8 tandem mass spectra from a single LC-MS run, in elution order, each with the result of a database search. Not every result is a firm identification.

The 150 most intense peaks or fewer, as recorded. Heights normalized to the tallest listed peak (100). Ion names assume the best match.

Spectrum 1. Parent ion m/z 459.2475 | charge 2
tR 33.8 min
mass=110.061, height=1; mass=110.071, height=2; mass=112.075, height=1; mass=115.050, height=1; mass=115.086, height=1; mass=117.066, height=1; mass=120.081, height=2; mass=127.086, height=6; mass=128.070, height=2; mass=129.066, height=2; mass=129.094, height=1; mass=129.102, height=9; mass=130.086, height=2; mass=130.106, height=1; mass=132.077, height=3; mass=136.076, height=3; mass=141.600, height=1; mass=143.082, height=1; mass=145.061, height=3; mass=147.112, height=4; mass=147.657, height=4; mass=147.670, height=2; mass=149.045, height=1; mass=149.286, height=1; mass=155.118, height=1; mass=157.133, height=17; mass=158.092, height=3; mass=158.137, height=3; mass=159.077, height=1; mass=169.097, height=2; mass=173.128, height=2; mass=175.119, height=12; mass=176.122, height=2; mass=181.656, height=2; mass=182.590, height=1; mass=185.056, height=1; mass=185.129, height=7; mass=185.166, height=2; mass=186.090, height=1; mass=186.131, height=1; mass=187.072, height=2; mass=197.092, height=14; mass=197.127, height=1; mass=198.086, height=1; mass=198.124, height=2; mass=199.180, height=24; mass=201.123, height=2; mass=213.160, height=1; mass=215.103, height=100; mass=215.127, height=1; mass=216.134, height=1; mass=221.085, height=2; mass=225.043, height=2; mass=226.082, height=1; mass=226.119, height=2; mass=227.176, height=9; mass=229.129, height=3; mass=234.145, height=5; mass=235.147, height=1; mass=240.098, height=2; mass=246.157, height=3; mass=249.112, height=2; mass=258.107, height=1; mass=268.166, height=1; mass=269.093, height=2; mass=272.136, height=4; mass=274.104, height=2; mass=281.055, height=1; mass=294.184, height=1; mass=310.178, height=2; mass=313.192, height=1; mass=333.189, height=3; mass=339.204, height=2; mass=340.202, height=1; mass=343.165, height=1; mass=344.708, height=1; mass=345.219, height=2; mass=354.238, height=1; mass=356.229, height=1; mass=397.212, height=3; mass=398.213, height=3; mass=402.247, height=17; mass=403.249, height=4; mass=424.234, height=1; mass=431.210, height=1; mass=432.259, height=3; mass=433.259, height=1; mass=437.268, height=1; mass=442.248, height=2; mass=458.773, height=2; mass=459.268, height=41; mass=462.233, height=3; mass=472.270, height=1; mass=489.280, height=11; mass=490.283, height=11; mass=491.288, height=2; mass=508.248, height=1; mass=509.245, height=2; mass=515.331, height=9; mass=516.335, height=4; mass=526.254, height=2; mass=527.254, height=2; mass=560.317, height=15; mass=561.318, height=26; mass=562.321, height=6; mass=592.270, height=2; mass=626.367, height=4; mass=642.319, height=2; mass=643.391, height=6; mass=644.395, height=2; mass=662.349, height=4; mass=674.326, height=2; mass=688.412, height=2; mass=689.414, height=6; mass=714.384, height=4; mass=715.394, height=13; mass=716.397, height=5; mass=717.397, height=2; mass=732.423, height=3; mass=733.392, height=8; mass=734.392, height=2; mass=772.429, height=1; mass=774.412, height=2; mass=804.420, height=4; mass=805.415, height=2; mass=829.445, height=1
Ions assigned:
| m/z | ion |
|---|---|
| 175.119 | y1 |
| 246.157 | y2 |
| 402.247 | y4 |
| 515.331 | y5 |
| 643.391 | y6 |
| 772.429 | y7 |
| 829.445 | y8 |
| 145.061 | b2 |
| 274.104 | b3 |
| 158.092 | y1-NH3 |
| 229.129 | y2-NH3 |
| 626.367 | y6-NH3 |
| 117.066 | a2 |
| 176.122 | y1 isotope |
| 403.249 | y4 isotope |
| 516.335 | y5 isotope |
| 644.395 | y6 isotope |
Putative peptide: SGEQLGVAR picked at isotope +1 - 90%
Formula: C37H65N13O14 | Bond coverage: 7 of 8

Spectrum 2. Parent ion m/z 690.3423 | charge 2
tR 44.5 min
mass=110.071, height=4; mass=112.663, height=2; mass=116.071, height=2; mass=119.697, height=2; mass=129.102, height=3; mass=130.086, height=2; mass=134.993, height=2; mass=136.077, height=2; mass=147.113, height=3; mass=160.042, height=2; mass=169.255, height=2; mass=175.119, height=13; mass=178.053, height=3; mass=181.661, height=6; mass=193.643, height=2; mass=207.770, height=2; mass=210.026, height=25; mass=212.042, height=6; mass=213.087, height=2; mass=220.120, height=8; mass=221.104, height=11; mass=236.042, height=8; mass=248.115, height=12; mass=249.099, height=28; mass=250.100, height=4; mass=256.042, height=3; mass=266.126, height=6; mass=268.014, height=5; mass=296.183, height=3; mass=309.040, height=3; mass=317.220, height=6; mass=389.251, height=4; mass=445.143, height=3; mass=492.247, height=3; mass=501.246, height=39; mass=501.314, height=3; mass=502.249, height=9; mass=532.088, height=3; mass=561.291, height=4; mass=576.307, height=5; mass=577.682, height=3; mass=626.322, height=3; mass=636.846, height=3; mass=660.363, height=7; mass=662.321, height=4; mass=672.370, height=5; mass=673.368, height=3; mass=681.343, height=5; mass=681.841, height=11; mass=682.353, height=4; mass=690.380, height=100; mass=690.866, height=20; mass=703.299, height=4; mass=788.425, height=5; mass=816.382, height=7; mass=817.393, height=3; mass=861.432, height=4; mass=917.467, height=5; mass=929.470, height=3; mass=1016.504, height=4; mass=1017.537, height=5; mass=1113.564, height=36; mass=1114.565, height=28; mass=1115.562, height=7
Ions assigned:
| m/z | ion |
|---|---|
| 175.119 | y1 |
| 501.246 | y4 |
| 703.299 | y6 |
| 816.382 | y7 |
| 929.470 | y8 |
| 1016.504 | y9 |
| 1113.564 | y10 |
| 266.126 | b2 |
| 248.115 | b2-H2O |
| 249.099 | b2-NH3 |
| 213.087 | internal DP |
| 110.071 | immonium H |
| 250.100 | b2-NH3 isotope |
| 502.249 | y4 isotope |
| 1114.565 | y10 isotope |
| 1115.562 | y10 2nd isotope |
Putative peptide: QHPSLLSDPNDR picked at isotope +1 - 99%
Formula: C57H91N19O21 | Bond coverage: 7 of 11

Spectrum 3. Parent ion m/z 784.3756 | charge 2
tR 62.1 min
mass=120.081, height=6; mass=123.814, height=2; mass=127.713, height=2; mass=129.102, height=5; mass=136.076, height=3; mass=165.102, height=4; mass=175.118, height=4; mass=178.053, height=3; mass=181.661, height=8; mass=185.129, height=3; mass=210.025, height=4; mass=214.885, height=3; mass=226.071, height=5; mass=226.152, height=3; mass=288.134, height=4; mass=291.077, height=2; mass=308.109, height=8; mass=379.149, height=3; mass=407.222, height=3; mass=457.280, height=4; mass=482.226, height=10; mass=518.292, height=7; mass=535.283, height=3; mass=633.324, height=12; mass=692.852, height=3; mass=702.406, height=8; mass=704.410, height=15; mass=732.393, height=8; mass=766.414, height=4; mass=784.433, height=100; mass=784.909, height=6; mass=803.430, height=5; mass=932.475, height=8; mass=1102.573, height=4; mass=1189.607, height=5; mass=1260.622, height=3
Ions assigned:
| m/z | ion |
|---|---|
| 518.292 | y5 |
| 633.324 | y6 |
| 732.393 | y7 |
| 803.430 | y8 |
| 932.475 | y9 |
| 1102.573 | y11 |
| 1189.607 | y12 |
| 308.109 | b2 |
| 379.149 | b3 |
| 129.102 | y1-H2O |
| 120.081 | immonium F |
Putative peptide: FC(cam)ASGLEAVN(deam)TAAQK - 95%
Formula: C66H106N18O24S | Bond coverage: 8 of 14

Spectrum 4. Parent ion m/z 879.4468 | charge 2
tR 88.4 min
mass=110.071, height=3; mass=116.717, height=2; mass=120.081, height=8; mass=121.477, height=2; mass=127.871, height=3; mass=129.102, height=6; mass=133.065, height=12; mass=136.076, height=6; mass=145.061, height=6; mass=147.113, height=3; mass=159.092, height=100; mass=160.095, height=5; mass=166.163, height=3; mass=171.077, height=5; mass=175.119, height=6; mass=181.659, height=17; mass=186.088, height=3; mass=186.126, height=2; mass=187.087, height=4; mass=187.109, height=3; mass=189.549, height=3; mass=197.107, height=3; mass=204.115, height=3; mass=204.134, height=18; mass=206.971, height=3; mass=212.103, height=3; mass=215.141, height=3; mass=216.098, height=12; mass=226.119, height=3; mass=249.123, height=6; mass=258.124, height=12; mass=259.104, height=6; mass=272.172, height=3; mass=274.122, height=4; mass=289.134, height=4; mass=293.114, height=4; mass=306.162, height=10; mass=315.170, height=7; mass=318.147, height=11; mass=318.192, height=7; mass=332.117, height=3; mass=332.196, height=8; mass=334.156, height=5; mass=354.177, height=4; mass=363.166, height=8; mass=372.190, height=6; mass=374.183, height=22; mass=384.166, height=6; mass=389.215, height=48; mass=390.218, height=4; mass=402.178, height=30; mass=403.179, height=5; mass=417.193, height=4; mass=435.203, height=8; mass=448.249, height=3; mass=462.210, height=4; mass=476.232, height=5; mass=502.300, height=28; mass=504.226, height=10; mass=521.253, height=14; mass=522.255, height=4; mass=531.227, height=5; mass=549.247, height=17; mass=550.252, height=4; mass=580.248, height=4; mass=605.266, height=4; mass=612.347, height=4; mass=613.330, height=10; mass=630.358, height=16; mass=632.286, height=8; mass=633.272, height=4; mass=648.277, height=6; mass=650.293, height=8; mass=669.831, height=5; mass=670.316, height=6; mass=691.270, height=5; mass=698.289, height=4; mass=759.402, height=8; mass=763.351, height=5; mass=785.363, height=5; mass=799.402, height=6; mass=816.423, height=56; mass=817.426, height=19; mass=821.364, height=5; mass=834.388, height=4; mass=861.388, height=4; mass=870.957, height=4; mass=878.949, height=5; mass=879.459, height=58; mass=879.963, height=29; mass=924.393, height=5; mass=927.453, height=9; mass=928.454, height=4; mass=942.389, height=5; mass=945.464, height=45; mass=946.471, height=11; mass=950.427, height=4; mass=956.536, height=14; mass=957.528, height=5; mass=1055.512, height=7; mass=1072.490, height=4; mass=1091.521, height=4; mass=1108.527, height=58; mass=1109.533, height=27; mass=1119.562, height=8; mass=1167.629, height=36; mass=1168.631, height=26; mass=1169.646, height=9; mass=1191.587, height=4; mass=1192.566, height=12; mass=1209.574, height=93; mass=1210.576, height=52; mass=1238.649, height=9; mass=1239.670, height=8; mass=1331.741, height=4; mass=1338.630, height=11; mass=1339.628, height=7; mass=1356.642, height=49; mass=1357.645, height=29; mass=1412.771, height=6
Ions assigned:
| m/z | ion |
|---|---|
| 175.119 | y1 |
| 956.536 | y9 |
| 1167.629 | y11 |
| 259.104 | b3 |
| 372.190 | b4 |
| 354.177 | b4-H2O |
| 878.949 | prec^2+ |
| 1168.631 | y11 isotope |
Putative peptide: SNGLM(ox)APNPAAQMAVLR picked at isotope +1 - 40% or another sequence or form - 60%

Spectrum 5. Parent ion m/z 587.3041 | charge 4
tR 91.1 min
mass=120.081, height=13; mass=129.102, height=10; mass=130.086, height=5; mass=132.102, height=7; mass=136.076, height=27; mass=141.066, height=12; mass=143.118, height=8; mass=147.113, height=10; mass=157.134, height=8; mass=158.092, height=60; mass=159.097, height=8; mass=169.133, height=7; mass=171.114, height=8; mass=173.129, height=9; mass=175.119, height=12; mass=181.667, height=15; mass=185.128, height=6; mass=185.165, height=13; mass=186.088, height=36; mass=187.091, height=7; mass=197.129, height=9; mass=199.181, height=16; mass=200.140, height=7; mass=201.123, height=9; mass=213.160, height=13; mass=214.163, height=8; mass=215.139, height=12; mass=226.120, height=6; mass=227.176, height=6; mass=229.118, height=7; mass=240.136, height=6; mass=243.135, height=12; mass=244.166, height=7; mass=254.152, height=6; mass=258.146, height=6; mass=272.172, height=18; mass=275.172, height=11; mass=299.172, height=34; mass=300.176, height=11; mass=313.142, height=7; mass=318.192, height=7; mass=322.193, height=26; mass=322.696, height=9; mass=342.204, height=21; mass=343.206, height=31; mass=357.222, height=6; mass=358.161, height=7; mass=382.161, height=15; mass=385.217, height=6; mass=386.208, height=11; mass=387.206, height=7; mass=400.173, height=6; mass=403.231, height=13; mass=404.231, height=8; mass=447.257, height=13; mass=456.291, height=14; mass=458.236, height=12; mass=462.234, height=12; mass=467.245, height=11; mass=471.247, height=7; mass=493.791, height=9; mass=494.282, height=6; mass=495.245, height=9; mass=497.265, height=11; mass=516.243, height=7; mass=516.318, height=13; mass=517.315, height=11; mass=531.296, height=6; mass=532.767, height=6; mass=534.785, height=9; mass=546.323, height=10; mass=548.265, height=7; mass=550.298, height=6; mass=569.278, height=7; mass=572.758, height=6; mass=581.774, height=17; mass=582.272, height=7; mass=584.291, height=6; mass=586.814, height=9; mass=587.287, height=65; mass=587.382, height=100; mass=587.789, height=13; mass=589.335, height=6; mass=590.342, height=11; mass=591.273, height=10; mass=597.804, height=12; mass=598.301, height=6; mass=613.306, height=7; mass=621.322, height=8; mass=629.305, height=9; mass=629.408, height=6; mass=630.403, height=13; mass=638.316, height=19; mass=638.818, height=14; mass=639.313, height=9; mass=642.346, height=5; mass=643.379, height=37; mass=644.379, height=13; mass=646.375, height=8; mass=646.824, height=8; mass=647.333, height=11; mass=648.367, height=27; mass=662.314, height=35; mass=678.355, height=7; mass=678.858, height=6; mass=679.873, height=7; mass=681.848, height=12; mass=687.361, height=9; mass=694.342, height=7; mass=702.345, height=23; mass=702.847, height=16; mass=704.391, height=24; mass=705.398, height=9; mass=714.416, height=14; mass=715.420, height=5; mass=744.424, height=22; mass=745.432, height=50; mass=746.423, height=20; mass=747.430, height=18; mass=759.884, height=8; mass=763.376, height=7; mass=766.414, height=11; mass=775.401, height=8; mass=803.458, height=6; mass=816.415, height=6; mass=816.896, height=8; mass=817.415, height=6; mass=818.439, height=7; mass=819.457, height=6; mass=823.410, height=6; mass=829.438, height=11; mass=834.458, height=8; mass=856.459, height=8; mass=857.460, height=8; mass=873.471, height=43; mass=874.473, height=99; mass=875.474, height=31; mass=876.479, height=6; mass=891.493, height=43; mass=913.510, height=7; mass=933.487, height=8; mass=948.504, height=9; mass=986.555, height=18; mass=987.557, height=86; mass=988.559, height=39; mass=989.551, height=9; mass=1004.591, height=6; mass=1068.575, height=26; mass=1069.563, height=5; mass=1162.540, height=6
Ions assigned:
| m/z | ion |
|---|---|
| 147.113 | y1 |
| 447.257 | y5 |
| 546.323 | y6 |
| 643.379 | y7 |
| 322.193 | y7^2+ |
| 714.416 | y8 |
| 829.438 | y9 |
| 229.118 | b2 |
| 550.298 | b5 |
| 516.243 | b10^2+ |
| 1162.540 | b11 |
| 581.774 | b11^2+ |
| 638.316 | b12^2+ |
| 702.345 | b13^2+ |
| 129.102 | y1-H2O |
| 130.086 | y1-NH3 |
| 572.758 | b11-H2O^2+ |
| 629.305 | b12-H2O^2+ |
| 201.123 | a2 |
| 322.696 | y7^2+ isotope |
| 582.272 | b11^2+ isotope |
| 638.818 | b12^2+ isotope |
| 644.379 | y7 isotope |
| 702.847 | b13^2+ isotope |
| 715.420 | y8 isotope |
Putative peptide: EVHALAESHGMLQLDAPVSGGVK picked at isotope +1 - 90%
Formula: C101H165N29O33S | Bond coverage: 12 of 22

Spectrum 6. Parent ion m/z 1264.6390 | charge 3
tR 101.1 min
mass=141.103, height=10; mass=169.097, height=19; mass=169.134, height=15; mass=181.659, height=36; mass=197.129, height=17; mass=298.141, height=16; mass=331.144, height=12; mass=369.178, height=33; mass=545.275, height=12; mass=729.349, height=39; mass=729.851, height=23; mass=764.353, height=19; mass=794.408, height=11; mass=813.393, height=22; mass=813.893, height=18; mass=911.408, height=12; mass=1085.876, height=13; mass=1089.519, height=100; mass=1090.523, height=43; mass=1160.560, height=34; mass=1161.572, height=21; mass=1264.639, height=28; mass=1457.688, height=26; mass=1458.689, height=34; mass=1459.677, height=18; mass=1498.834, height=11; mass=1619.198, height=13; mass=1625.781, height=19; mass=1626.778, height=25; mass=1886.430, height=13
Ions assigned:
| m/z | ion |
|---|---|
| 764.353 | y8 |
| 1089.519 | y11 |
| 1160.560 | y12 |
| 1457.688 | y15 |
| 729.349 | y15^2+ |
| 1625.781 | y17 |
| 813.393 | y17^2+ |
| 545.275 | b6-H2O |
| 141.103 | internal AP-CO |
| 169.097 | internal AP |
| 169.134 | internal PV-CO |
| 197.129 | internal PV |
| 298.141 | internal EAP |
| 369.178 | internal APAE |
| 729.851 | y15^2+ isotope |
| 813.893 | y17^2+ isotope |
| 1090.523 | y11 isotope |
| 1161.572 | y12 isotope |
| 1458.689 | y15 isotope |
| 1626.778 | y17 isotope |
Putative peptide: AAVSSFGISGTNAHLILEEAPVPAPAEAPVEASESTGGR picked at isotope +2 - 60% or another sequence or form - 40%

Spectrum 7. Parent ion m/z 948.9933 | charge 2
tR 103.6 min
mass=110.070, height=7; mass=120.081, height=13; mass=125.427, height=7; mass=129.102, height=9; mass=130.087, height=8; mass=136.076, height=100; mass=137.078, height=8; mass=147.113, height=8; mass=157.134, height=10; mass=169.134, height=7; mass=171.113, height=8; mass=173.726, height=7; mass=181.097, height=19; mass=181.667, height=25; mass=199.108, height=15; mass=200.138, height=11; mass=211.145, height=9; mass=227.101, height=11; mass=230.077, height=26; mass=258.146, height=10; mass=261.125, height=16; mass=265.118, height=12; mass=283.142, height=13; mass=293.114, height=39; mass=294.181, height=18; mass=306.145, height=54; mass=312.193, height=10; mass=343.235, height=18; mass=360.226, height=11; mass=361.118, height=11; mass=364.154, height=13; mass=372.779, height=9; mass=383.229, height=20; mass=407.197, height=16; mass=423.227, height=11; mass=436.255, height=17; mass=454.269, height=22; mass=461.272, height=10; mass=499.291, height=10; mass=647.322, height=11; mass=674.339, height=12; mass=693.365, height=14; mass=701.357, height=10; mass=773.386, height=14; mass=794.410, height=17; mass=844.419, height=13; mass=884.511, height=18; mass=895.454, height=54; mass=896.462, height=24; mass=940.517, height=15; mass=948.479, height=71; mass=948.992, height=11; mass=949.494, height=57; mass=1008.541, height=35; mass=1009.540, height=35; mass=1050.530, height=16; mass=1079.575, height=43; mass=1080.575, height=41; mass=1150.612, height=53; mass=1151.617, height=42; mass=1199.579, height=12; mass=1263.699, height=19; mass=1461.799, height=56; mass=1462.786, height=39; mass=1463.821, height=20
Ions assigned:
| m/z | ion |
|---|---|
| 147.113 | y1 |
| 360.226 | y4 |
| 461.272 | y5 |
| 693.365 | y7 |
| 794.410 | y8 |
| 895.454 | y9 |
| 1008.541 | y10 |
| 1079.575 | y11 |
| 1150.612 | y12 |
| 1263.699 | y13 |
| 1461.799 | y15 |
| 306.145 | b3 |
| 129.102 | y1-H2O |
| 130.087 | y1-NH3 |
| 200.138 | y2-H2O |
| 171.113 | internal PT-CO |
| 181.097 | internal PT-H2O |
| 199.108 | internal PT |
| 227.101 | internal EP |
| 265.118 | internal YE-CO |
| 293.114 | internal YE |
| 294.181 | internal PTL-H2O |
| 312.193 | internal PTL |
| 383.229 | internal PTLA |
| 454.269 | internal PTLAA |
| 136.076 | immonium Y |
| 137.078 | immonium Y isotope |
| 896.462 | y9 isotope |
| 1009.540 | y10 isotope |
| 1080.575 | y11 isotope |
| 1151.617 | y12 isotope |
Putative peptide: AAYEPTLAALTTTMTAAAK picked at isotope +1 - 99%
Formula: C83H138N20O28S | Bond coverage: 12 of 18

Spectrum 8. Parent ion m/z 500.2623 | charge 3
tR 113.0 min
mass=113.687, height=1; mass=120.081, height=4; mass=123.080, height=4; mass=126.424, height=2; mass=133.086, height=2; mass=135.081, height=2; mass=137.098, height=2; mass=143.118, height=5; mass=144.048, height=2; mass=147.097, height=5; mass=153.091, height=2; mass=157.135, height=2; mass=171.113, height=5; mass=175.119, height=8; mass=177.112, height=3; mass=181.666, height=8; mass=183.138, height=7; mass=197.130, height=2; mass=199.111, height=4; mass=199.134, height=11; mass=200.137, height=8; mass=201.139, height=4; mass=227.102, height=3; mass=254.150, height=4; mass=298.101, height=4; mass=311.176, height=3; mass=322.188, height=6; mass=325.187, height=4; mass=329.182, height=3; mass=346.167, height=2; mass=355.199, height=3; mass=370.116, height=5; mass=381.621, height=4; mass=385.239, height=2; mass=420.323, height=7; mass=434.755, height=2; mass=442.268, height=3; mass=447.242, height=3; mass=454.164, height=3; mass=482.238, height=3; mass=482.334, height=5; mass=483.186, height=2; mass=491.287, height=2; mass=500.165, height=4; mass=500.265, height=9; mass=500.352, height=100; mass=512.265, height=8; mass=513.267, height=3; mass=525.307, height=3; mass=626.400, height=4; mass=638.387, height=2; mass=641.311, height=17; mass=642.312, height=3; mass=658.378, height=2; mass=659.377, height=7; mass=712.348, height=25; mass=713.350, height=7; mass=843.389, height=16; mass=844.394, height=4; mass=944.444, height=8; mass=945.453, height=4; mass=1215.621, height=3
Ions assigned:
| m/z | ion |
|---|---|
| 175.119 | y1 |
| 322.188 | y2 |
| 512.265 | y3 |
| 641.311 | y4 |
| 712.348 | y5 |
| 843.389 | y6 |
| 944.444 | y7 |
| 171.113 | b2 |
| 442.268 | b5 |
| 638.387 | b7-H2O |
| 143.118 | a2 |
| 500.265 | prec^3+ |
| 120.081 | immonium F |
| 513.267 | y3 isotope |
| 642.312 | y4 isotope |
| 713.350 | y5 isotope |
| 844.394 | y6 isotope |
| 945.453 | y7 isotope |
Putative peptide: VALSALTMAEW(kyn)FR - 90%
Formula: C68H107N17O19S | Bond coverage: 9 of 12

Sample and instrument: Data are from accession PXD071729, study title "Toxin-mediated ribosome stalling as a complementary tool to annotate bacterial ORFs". Sample organism: Mycobacterium tuberculosis H37Rv. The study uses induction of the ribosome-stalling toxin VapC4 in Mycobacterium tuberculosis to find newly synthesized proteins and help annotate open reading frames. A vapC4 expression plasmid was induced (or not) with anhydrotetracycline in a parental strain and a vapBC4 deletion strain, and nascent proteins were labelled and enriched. The protease used was trypsin. Mass spectrometer: Orbitrap Eclipse.